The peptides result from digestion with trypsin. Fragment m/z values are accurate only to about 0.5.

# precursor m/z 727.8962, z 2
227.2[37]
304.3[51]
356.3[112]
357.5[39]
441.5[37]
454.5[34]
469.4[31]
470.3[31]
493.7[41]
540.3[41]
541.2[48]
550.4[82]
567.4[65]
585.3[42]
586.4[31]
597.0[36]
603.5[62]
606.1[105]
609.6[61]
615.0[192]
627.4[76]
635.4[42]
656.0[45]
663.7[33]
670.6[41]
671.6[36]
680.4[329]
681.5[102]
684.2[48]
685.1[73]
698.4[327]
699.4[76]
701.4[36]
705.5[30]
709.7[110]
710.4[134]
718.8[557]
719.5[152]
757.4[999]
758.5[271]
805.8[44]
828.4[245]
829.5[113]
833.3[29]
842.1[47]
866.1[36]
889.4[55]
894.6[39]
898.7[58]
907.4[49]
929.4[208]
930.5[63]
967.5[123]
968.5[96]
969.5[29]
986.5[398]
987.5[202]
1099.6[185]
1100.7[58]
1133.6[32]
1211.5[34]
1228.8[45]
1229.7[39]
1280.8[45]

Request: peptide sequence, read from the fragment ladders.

Precursor: m/z 727.8962; charge: 2+; neutral mass: 1453.778 Da.

Here is the y series, read from the C-terminus and starting from water plus a proton (19.018):
y2 304.3: +285.3 = a gap (could be E + R, or V + W, in either order)
y 757.4: +453.1 = a gap that this step does not resolve
y 828.4: +71.0 = A
y 929.4: +101.0 = T
y 986.5: +57.1 = G
y 1099.6: +113.1 = L/I
End of the y ladder to MH+: 355.2 = a gap that this step does not resolve

The b series goes from the N-terminus, and its starting value is a proton (1.007):
b2 227.2: +226.2 = a gap (could be E + P, or L/I + L/I, in either order)
b3 356.3: +129.1 = E
b4 469.4: +113.1 = L/I
b6 627.4: +158.0 = a gap (could be A + S, or G + T, in either order)
b7 698.4: +71.0 = A
b 1280.8: +582.4 = a gap that this step does not resolve
Whole peptide (MH+, less water) minus the last b ion: 156.0 = R

b 1280.8 plus y 304.3 differs from the neutral mass plus two protons by 129.3 = E

These singly charged ions give only part of the sequence: [gap 226.2]ELGTA[gap 453.1]ER. I and L are not distinguished.

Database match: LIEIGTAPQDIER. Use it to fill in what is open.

226.2: LI, 226.168 by calculation
453.1: PQDI, 453.222 by calculation
Calculated mass 1453.778 Da; observed 1453.778 Da.

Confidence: 99%
What each peak is: 304.3 = y(2), 757.4 = y(6), 828.4 = y(7), 929.4 = y(8), 986.5 = y(9), 1099.6 = y(10), 550.4 = y(10)^2, 615.0 = y(11)^2, 227.2 = b(2), 356.3 = b(3), 469.4 = b(4), 627.4 = b(6), 698.4 = b(7), 1280.8 = b(12), 1211.5 = y(11)-NH3, 606.1 = y(11)-H2O^2, 680.4 = b(7)-H2O, 1133.6 = b(11)-H2O, 718.8 = parent-H2O^2, 357.5 = b(3) 13C, 681.5 = b(7)-H2O 13C, 699.4 = b(7) 13C, 758.5 = y(6) 13C, 829.5 = y(7) 13C, 930.5 = y(8) 13C, 987.5 = y(9) 13C, 1100.7 = y(10) 13C